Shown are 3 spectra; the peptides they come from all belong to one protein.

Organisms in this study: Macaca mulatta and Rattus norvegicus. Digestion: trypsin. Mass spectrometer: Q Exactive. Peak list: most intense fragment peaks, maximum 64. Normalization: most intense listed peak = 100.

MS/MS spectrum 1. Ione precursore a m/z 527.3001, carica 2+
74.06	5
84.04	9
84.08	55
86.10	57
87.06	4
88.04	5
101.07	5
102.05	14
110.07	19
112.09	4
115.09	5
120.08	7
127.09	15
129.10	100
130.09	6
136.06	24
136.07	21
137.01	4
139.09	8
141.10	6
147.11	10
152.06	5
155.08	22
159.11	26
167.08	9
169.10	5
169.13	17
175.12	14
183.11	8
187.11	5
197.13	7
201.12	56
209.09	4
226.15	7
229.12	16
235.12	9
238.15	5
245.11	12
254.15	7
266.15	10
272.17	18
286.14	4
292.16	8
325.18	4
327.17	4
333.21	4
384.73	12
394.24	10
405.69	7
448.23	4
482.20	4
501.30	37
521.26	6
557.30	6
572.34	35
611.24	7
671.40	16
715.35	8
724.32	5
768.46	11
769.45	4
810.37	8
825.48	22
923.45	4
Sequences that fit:
- DLGPVAPASVK | 0.99
Assignments:
74.06	5 = unknown
84.04	9 = unknown
84.08	55 = imm(K-NH3)
86.10	57 = imm(L/I)
87.06	4 = unknown
88.04	5 = a1
101.07	5 = unknown
102.05	14 = unknown
110.07	19 = unknown
112.09	4 = unknown
115.09	5 = unknown
120.08	7 = unknown
127.09	15 = unknown
129.10	100 = y1-H2O
130.09	6 = y1-NH3
136.06	24 = unknown
136.07	21 = unknown
137.01	4 = unknown
139.09	8 = unknown
141.10	6 = unknown
147.11	10 = y1
152.06	5 = unknown
155.08	22 = unknown
159.11	26 = unknown
167.08	9 = unknown
169.10	5 = unknown
169.13	17 = unknown
175.12	14 = unknown
183.11	8 = unknown
187.11	5 = unknown
197.13	7 = unknown
201.12	56 = a2
209.09	4 = unknown
226.15	7 = unknown
229.12	16 = b2
235.12	9 = unknown
238.15	5 = unknown
245.11	12 = unknown
254.15	7 = int GPV
266.15	10 = unknown
272.17	18 = unknown
286.14	4 = b3
292.16	8 = unknown
325.18	4 = int GPVA
327.17	4 = unknown
333.21	4 = y3
384.73	12 = y8++
394.24	10 = unknown
405.69	7 = unknown
448.23	4 = unknown
482.20	4 = unknown
501.30	37 = y5
521.26	6 = unknown
557.30	6 = unknown
572.34	35 = y6
611.24	7 = unknown
671.40	16 = y7
715.35	8 = unknown
724.32	5 = unknown
768.46	11 = y8
769.45	4 = unknown
810.37	8 = unknown
825.48	22 = y9
923.45	4 = unknown

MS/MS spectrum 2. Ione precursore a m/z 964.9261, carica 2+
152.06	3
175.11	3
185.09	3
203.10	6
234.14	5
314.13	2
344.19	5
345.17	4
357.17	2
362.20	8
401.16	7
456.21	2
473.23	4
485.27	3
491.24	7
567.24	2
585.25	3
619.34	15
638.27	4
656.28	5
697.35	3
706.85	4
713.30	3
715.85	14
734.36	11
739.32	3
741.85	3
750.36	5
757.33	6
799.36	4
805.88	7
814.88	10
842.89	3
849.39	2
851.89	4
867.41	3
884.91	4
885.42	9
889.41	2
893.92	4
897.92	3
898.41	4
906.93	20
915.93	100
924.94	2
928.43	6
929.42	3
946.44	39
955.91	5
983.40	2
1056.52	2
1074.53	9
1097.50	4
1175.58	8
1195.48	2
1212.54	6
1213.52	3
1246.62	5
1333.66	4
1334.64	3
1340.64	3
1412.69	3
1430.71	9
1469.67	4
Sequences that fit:
- TTES(ph)PSATKPDDKEQSK | 0.99
Assignments:
152.06	3 = unknown
175.11	3 = a2
185.09	3 = b2-H2O
203.10	6 = b2
234.14	5 = y2
314.13	2 = b3-H2O
344.19	5 = y3-H2O
345.17	4 = y3-NH3
357.17	2 = int PSAT
362.20	8 = y3
401.16	7 = b4-H3PO4
456.21	2 = int KPDD
473.23	4 = y4-H2O
485.27	3 = int PSATK
491.24	7 = y4
567.24	2 = unknown
585.25	3 = b6-H3PO4
619.34	15 = y5
638.27	4 = unknown
656.28	5 = b7-H3PO4
697.35	3 = unknown
706.85	4 = y13-H2O++
713.30	3 = int PDDKEQ
715.85	14 = y13++
734.36	11 = y6
739.32	3 = unknown
741.85	3 = unknown
750.36	5 = y14-H3PO4++
757.33	6 = b8-H3PO4
799.36	4 = y14++
805.88	7 = unknown
814.88	10 = y15-H3PO4++
842.89	3 = b16-H3PO4++
849.39	2 = y7
851.89	4 = unknown
867.41	3 = unknown
884.91	4 = unknown
885.42	9 = b9-H3PO4
889.41	2 = unknown
893.92	4 = unknown
897.92	3 = unknown
898.41	4 = unknown
906.93	20 = unknown
915.93	100 = p-H3PO4++
924.94	2 = unknown
928.43	6 = y8-H2O
929.42	3 = y8-NH3
946.44	39 = y8
955.91	5 = p-H2O++
983.40	2 = b9
1056.52	2 = y9-H2O
1074.53	9 = y9
1097.50	4 = b11-H3PO4
1175.58	8 = y10
1195.48	2 = b11
1212.54	6 = b12-H3PO4
1213.52	3 = unknown
1246.62	5 = y11
1333.66	4 = y12
1334.64	3 = unknown
1340.64	3 = unknown
1412.69	3 = y13-H2O
1430.71	9 = y13
1469.67	4 = b14-H3PO4

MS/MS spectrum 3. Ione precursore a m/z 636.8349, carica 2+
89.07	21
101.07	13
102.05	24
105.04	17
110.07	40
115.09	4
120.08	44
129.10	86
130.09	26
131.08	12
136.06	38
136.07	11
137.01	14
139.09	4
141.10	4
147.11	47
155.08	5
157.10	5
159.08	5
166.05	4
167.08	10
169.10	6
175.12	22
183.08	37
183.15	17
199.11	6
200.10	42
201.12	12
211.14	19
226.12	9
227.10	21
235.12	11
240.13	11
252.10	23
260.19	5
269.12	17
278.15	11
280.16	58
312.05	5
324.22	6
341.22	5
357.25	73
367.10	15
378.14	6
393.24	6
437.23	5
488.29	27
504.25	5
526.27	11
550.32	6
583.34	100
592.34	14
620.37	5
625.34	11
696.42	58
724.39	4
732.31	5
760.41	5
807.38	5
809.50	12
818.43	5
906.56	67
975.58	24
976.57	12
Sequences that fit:
- AQS(ph)PLLPEPLK | 0.99
Assignments:
89.07	21 = unknown
101.07	13 = imm(Q)
102.05	24 = imm(E)
105.04	17 = unknown
110.07	40 = unknown
115.09	4 = unknown
120.08	44 = unknown
129.10	86 = y1-H2O
130.09	26 = y1-NH3
131.08	12 = unknown
136.06	38 = unknown
136.07	11 = unknown
137.01	14 = unknown
139.09	4 = unknown
141.10	4 = unknown
147.11	47 = y1
155.08	5 = unknown
157.10	5 = unknown
159.08	5 = unknown
166.05	4 = unknown
167.08	10 = unknown
169.10	6 = unknown
175.12	22 = unknown
183.08	37 = b2-NH3
183.15	17 = int PL-CO
199.11	6 = int PE-CO
200.10	42 = b2
201.12	12 = unknown
211.14	19 = int PL
226.12	9 = unknown
227.10	21 = int PE
235.12	11 = unknown
240.13	11 = unknown
252.10	23 = unknown
260.19	5 = y2
269.12	17 = b3-H3PO4
278.15	11 = unknown
280.16	58 = unknown
312.05	5 = unknown
324.22	6 = int PLL
341.22	5 = unknown
357.25	73 = y3
367.10	15 = b3
378.14	6 = int S(ph)PL
393.24	6 = unknown
437.23	5 = int LPEP
488.29	27 = y9-H3PO4++
504.25	5 = unknown
526.27	11 = unknown
550.32	6 = int PLLPE
583.34	100 = y5
592.34	14 = b6-H3PO4
620.37	5 = unknown
625.34	11 = unknown
696.42	58 = y6
724.39	4 = unknown
732.31	5 = unknown
760.41	5 = unknown
807.38	5 = unknown
809.50	12 = y7
818.43	5 = b8-H3PO4
906.56	67 = y8
975.58	24 = y9-H3PO4
976.57	12 = unknown

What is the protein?
Microtubule-associated protein 6 (Map6, Q63560, Rattus norvegicus).

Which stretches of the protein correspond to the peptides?
TTESPSATKPDDKEQSK (587-603), DLGPVAPASVK (701-711), AQSPLLPEPLK (734-744).

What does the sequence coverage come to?
The covered part amounts to 39 of 952 residues (4%).